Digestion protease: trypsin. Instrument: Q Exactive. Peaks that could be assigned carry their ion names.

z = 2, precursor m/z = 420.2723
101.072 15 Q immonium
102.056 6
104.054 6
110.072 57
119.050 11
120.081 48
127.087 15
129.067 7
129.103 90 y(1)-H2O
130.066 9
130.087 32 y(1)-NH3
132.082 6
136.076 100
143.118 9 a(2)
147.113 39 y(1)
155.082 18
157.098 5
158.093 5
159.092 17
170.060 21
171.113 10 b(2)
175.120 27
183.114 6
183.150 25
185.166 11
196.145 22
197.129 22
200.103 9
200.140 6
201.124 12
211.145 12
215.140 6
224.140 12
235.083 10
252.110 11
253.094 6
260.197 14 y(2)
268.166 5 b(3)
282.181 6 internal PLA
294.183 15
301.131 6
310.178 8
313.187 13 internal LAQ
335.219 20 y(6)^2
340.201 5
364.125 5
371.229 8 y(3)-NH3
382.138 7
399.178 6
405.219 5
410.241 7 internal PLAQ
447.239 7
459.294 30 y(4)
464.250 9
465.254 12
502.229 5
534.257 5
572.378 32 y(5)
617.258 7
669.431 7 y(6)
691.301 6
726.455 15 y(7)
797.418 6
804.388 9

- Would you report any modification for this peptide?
  Negative.

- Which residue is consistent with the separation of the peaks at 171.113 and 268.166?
  The difference is 97.053, which corresponds to proline (P), residue mass 97.053.

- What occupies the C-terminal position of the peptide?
  K (lysine).

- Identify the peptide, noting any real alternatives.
  LGPLAQLK
Probability: 99%

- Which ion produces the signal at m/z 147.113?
  m/z 147.113 is due to y(1), that is, the last residue (K), charge 1+.

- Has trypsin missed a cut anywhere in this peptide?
  Count: 0.